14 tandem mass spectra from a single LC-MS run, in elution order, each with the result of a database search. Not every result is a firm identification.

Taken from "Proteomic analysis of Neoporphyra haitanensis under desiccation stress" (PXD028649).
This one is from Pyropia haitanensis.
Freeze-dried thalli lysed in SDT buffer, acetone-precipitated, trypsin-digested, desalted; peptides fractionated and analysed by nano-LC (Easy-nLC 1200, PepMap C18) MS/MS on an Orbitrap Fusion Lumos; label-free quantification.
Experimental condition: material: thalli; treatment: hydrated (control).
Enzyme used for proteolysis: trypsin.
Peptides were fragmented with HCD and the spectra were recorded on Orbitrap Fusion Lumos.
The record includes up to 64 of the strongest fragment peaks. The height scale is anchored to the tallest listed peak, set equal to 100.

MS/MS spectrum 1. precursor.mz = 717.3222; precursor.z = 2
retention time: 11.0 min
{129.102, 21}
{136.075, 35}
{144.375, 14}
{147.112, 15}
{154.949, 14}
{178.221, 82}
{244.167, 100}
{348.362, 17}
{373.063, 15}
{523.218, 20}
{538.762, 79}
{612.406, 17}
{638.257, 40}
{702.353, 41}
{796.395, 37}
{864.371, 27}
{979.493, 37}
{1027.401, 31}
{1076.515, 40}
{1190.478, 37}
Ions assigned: y1 +K = 147.112, y2 +P = 244.167, y6 = 796.395, b6 = 523.218, b7 +D = 638.257, b10 +PEY = 1027.401, b11 +Y = 1190.478, y1-18 = 129.102, Imm-Y = 136.075
Peptide: AAADGHDPEYYPK (confidence 90%)
Calculated mass: 1432.6259 Da; Intensity explained: 47%; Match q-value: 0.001; Residues whose order the peaks leave open: A1-H6, P8-Y10

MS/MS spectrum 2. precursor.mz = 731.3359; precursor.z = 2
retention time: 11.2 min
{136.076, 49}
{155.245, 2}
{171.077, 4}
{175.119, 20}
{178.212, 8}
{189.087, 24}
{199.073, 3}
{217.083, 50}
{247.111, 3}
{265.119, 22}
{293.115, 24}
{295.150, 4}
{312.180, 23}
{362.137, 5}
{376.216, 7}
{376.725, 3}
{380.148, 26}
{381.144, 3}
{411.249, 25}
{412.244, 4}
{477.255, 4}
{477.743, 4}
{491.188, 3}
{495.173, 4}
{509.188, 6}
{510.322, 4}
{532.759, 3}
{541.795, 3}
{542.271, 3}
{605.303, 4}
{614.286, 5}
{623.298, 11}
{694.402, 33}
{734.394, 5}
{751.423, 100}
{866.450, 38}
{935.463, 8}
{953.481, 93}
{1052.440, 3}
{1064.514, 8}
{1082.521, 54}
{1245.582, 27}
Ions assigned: y1 +R = 175.119, y2 +H = 312.180, y3 +V = 411.249, y4 +V = 510.322, y6 +PS = 694.402, y7 +G = 751.423, y7^2+ = 376.216, y8 +D = 866.450, y9 +S = 953.481, y10 +E = 1082.521, y11 +Y = 1245.582, y11^2+ = 623.298, b2 +SE = 217.083, b3 +Y = 380.148, b4 +E = 509.188, y2-17 = 295.150, y7-17 = 734.394, y9-18 = 935.463, y10-18 = 1064.514, y10-18^2+ = 532.759, y11-18^2+ = 614.286, b2-18 = 199.073, b3-18 = 362.137, a2 = 189.087, int(EY-28) = 265.119, int(EY) = 293.115, int(YESD) = 495.173, Imm-Y = 136.076
Peptide: SEYESDGPSVVHR (confidence 99%)
Calculated mass: 1460.6532 Da; Intensity explained: 93%; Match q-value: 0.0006; Residues whose order the peaks leave open: S1-E2, P8-S9

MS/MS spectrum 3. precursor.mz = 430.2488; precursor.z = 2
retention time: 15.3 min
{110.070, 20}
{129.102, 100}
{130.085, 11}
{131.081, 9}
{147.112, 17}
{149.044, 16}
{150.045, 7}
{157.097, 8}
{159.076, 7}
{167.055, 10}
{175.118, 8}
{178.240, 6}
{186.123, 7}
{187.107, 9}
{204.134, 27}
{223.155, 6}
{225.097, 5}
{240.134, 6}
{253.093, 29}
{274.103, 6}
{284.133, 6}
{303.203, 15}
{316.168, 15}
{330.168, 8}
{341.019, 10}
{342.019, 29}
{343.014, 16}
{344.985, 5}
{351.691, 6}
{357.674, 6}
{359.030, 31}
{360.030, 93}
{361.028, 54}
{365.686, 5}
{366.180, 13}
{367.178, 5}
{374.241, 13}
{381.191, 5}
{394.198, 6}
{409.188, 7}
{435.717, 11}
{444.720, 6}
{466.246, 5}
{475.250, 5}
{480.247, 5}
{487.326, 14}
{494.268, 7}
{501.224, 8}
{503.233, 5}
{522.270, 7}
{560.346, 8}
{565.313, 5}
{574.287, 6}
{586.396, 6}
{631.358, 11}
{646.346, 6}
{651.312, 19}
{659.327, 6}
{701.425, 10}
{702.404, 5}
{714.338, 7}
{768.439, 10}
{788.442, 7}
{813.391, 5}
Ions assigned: y1 +K = 147.112, y4 +GAV = 374.241, y5 +I = 487.326, y6 +V = 586.396, y7 +D = 701.425, y8 +S = 788.442, b2 +AS = 159.076, b3 +D = 274.103, y1-18 = 129.102, y1-17 = 130.085, a2 = 131.081
Peptide: ASDVIGAVK (confidence 90%)
Calculated mass: 858.4811 Da; Intensity explained: 24%; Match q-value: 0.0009; Residues whose order the peaks leave open: G6-V8

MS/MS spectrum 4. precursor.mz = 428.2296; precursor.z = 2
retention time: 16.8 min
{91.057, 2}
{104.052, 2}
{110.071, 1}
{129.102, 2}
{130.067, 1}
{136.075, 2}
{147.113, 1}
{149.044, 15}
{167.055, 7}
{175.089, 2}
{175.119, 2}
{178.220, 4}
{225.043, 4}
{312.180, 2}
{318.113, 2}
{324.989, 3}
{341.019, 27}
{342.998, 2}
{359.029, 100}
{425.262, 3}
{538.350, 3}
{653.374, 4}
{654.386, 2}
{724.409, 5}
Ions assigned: y1 +R = 175.119, y2 +H = 312.180, y3 +L = 425.262, y4 +I = 538.350, y5 +D = 653.374, y6 +A = 724.409, b3 +MAD = 318.113, a2 = 175.089, Imm-M = 104.052, Imm-H = 110.071
Peptide: MADILHR (confidence 90%)
Calculated mass: 854.4433 Da; Intensity explained: 13%; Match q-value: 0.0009; Residues whose order the peaks leave open: none

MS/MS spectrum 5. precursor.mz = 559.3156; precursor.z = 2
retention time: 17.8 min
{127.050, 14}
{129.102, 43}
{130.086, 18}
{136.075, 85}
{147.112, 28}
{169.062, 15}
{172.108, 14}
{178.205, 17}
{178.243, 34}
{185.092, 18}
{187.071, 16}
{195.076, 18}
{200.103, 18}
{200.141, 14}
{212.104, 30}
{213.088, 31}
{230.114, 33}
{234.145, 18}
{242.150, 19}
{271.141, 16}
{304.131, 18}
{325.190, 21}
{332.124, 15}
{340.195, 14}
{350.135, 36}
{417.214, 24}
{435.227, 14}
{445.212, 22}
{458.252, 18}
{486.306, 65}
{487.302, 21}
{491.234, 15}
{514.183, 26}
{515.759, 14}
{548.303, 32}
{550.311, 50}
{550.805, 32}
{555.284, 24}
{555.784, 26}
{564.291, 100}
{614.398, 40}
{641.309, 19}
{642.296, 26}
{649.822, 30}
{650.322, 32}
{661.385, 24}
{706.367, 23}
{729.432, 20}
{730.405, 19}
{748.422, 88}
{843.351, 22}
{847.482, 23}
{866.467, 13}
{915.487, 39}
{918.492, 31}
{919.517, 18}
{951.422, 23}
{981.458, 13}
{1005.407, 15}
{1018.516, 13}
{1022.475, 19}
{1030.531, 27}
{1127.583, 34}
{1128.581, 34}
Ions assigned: y1 +K = 147.112, y2 +S = 234.145, y6 = 548.303, y7 +L = 661.385, y8 +S = 748.422, y9 +V = 847.482, b2 +QA = 200.103, b3 +A = 271.141, y1-18 = 129.102, y1-17 = 130.086, y8-18 = 730.405, b10-18 = 866.467, a2 = 172.108, prec-18^2+ = 550.311, prec-17^2+ = 550.805, int(AAV) = 242.150
Peptide: QAAVSLTGGVSK (confidence 99%)
Calculated mass: 1116.6139 Da; Intensity explained: 26%; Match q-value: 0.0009; Residues whose order the peaks leave open: Q1-A2, T7-V10

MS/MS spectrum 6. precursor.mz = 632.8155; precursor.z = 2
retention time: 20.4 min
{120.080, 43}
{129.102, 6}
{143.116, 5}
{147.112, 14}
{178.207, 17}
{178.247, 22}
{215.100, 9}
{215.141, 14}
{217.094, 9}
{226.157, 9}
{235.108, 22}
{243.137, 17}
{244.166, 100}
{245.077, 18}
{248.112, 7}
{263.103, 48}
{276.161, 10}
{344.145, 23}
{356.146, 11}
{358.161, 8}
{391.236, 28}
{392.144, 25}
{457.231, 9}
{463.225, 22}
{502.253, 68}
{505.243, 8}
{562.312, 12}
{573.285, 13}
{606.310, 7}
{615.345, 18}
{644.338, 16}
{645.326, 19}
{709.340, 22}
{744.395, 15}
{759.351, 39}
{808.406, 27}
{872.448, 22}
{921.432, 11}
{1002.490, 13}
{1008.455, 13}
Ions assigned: y5 = 463.225, y7 +M[Oxidation]V = 709.340, y8 +V = 808.406, b2 +VD = 215.100, b3 +E = 344.145, b4 +I = 457.231
Peptide: VDEIVM[Oxidation]VGGSSR (confidence 90%)
Calculated mass: 1263.6129 Da; Intensity explained: 14%; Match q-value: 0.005; Residues whose order the peaks leave open: V1-D2, M6-V7, G8-R12

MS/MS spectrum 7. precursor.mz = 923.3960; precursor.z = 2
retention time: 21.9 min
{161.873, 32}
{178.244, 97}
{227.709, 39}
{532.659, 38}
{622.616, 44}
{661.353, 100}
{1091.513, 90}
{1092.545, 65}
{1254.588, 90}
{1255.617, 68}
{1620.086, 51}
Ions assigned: y6 = 661.353, y10 = 1091.513, y11 +Y = 1254.588
Peptide: GM[Oxidation]GGGSEYSDEVATNIDK (confidence 60%)

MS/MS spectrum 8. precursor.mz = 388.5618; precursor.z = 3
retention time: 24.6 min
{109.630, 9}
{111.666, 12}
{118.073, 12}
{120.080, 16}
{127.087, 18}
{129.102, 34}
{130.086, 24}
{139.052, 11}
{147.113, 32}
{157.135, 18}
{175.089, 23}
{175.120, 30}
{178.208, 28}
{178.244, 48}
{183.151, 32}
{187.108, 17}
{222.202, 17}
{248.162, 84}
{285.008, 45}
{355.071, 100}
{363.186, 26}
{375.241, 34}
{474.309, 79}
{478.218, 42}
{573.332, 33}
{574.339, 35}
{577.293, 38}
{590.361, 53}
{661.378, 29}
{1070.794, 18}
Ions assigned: y1 +K = 147.113, y2 +T = 248.162, y3 +D = 363.186, y4 +D = 478.218, y5 +V = 577.293, b3 +KFV = 375.241, b4 +V = 474.309, y1-18 = 129.102, y1-17 = 130.086, Imm-F = 120.080
Peptide: KFVVIVDDTK (confidence 99%)
Calculated mass: 1162.6598 Da; Intensity explained: 41%; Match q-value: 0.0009; Residues whose order the peaks leave open: K1-V3

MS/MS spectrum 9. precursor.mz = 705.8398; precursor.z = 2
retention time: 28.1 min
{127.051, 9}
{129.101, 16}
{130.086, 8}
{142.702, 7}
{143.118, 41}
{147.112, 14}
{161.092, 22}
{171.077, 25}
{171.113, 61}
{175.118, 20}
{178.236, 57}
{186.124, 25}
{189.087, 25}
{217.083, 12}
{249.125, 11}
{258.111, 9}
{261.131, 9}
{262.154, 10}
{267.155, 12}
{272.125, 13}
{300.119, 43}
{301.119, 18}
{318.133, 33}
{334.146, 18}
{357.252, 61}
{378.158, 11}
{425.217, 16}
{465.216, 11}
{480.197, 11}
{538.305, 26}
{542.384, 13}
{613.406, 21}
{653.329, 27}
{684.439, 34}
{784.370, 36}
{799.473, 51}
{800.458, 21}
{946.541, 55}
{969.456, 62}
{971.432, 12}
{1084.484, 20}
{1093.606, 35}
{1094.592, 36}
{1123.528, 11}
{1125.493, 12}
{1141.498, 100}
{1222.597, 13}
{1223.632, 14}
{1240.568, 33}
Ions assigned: y1 +R = 175.118, y2 +S = 262.154, y3 +Y = 425.217, y4 +I = 538.305, y5 +D = 653.329, y6 +M = 784.370, y8 +GQ = 969.456, y9 +D = 1084.484, y10 +G = 1141.498, y11 +V = 1240.568, b2 +VA = 171.113, a2 = 143.118, int(VGD) = 272.125
Peptide: VAVGDGQMDIYSR (confidence 99%)
Calculated mass: 1409.6609 Da; Intensity explained: 37%; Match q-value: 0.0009; Residues whose order the peaks leave open: V1-A2, G6-Q7

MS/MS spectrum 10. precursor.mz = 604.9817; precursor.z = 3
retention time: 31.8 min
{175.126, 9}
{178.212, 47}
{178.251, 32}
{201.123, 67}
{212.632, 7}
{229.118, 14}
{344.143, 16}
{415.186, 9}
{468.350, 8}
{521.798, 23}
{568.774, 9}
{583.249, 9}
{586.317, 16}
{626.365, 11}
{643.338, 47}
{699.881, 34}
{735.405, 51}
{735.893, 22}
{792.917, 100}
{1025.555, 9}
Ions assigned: y6 = 626.365, y9^2+ +PYR = 521.798, y10^2+ +E = 586.317, y11^2+ +N = 643.338, y12^2+ +I = 699.881, y13^2+ +A = 735.405, y14^2+ +D = 792.917, b2 +DL = 229.118, b3 +D = 344.143, b4 +A = 415.186, y9-17 = 1025.555, a2 = 201.123
Peptide: DLDAINEPYRPIPSGR (confidence 90%)
Calculated mass: 1811.9166 Da; Intensity explained: 74%; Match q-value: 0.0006; Residues whose order the peaks leave open: D1-L2, P8-R10, P11-R16

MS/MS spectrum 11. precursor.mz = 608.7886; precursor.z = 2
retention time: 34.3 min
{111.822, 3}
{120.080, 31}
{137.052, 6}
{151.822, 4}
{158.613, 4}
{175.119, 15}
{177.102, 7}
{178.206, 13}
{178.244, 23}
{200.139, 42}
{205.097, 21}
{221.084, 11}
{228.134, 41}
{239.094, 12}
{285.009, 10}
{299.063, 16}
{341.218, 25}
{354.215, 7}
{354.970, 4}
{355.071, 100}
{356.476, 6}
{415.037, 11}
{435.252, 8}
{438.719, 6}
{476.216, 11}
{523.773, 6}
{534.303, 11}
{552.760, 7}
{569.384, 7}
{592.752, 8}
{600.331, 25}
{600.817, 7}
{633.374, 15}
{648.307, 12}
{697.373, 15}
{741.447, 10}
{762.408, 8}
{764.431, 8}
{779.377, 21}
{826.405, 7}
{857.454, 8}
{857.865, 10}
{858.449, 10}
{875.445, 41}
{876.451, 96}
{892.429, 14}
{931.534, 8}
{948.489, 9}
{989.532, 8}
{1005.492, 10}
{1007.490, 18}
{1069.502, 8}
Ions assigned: y1 +R = 175.119, y4 +VM[Oxidation]L = 534.303, y5 +Y = 697.373, y6 +E = 826.405, y9 +GAD = 1069.502, b2 +FG = 205.097, y5-64 = 633.374, y6-64 = 762.408, y9-64 = 1005.492, a2 = 177.102, Imm-F = 120.080
Peptide: FGADEYVM[Oxidation]LR (confidence 90%)
Calculated mass: 1215.5594 Da; Intensity explained: 18%; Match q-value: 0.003; Residues whose order the peaks leave open: A3-D4, V7-L9

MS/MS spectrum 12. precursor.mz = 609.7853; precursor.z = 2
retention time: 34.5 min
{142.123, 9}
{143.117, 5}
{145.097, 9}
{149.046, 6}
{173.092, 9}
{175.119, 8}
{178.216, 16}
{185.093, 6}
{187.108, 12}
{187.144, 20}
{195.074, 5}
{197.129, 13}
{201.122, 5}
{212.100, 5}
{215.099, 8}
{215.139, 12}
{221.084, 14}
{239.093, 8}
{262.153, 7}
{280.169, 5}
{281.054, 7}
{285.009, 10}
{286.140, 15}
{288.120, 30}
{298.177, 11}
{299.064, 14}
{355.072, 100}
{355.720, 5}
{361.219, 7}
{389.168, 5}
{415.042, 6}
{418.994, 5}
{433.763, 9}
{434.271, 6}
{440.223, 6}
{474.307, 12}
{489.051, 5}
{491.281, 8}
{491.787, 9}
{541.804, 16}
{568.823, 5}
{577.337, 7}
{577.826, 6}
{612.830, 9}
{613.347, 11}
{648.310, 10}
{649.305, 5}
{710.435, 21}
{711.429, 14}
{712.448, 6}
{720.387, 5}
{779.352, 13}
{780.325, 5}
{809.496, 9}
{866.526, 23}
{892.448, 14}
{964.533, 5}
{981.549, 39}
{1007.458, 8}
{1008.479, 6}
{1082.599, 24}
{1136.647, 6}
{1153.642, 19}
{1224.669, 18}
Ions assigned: y1 +R = 175.119, y5 = 648.310, y6 +M = 779.352, y7 +L = 892.448, y8 +D = 1007.458, b2 +NP = 212.100, b4 +DL = 440.223, b2-17 = 195.074
Peptide: NPDLMNEMVR (confidence 90%)
Calculated mass: 1217.5533 Da; Intensity explained: 9%; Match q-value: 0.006; Residues whose order the peaks leave open: N1-P2, N6-V9

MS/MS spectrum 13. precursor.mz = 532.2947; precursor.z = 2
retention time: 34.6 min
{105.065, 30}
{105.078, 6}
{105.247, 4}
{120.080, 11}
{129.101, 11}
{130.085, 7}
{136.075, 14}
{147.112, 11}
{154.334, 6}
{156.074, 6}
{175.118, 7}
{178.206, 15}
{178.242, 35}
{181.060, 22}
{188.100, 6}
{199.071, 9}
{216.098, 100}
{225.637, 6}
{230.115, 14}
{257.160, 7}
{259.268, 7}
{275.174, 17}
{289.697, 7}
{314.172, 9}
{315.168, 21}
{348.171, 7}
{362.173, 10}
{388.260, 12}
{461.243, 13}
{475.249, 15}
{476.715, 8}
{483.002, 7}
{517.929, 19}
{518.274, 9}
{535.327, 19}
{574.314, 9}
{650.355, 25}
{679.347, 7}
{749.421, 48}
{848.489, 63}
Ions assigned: y1 +K = 147.112, y2 +Q = 275.174, y3 +L = 388.260, y4 +F = 535.327, y5 +D = 650.355, y6 +V = 749.421, y7 +V = 848.489, b2 +SQ = 216.098, b3 +V = 315.168, y1-18 = 129.101, y1-17 = 130.085, y2-18 = 257.160, b2-17 = 199.071, a2 = 188.100, int(VVD) = 314.172, int(VDF) = 362.173, int(VVDF) = 461.243, Imm-F = 120.080
Peptide: SQVVDFLQK (confidence 99%)
Calculated mass: 1062.5710 Da; Intensity explained: 60%; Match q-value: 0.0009; Residues whose order the peaks leave open: S1-Q2

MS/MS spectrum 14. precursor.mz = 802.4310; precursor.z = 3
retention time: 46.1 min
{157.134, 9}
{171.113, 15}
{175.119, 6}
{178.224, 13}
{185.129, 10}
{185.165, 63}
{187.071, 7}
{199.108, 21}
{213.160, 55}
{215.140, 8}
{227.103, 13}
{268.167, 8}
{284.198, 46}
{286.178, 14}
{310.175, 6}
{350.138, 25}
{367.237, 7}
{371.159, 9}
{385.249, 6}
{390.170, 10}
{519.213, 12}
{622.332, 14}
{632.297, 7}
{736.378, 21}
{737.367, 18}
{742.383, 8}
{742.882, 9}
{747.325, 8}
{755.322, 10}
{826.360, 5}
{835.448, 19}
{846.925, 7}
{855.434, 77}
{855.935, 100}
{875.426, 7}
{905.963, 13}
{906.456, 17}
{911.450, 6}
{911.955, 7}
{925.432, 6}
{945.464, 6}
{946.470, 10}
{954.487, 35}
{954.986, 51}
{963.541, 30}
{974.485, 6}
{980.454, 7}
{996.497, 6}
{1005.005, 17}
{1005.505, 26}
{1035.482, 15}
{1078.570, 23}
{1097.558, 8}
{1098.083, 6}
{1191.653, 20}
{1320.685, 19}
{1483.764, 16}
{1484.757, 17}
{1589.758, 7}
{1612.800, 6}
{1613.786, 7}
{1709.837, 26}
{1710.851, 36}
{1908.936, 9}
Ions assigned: y1 +R = 175.119, y5 = 622.332, y6 +N = 736.378, y7 +V = 835.448, y8 +K = 963.541, y9 +D = 1078.570, y10 +L = 1191.653, y11 +E = 1320.685, y12 +Y = 1483.764, y12^2+ = 742.383, y13 +E = 1612.800, y14 +P = 1709.837, y14^2+ = 855.434, y15^2+ +T = 905.963, y16^2+ +P = 954.487, y17^2+ +T = 1005.005, b2 +LV = 213.160, b3 +A = 284.198, y14-17^2+ = 846.925, y16-18^2+ = 945.464, y17-17^2+ = 996.497, a2 = 185.165, int(AL-28) = 157.134, int(VA) = 171.113, int(AL) = 185.129, int(TP) = 199.108, int(LT) = 215.140, int(PE) = 227.103, int(ALT-18) = 268.167, int(ALT) = 286.178, int(VALT) = 385.249, int(PEY) = 390.170, int(PEYE) = 519.213, int(PEYEL) = 632.297, int(PEYELD) = 747.325, y12^2+ isotope = 742.882, y14^2+ isotope = 855.935, y15^2+ isotope = 906.456, y16^2+ isotope = 954.986, y17^2+ isotope = 1005.505, y12 isotope = 1484.757, y14 isotope = 1710.851
Peptide: LVALTPTPEYELDKVNNGLYR (confidence 99%)
Calculated mass: 2404.2638 Da; Intensity explained: 82%; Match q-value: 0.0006; Residues whose order the peaks leave open: L1-V2, N17-Y20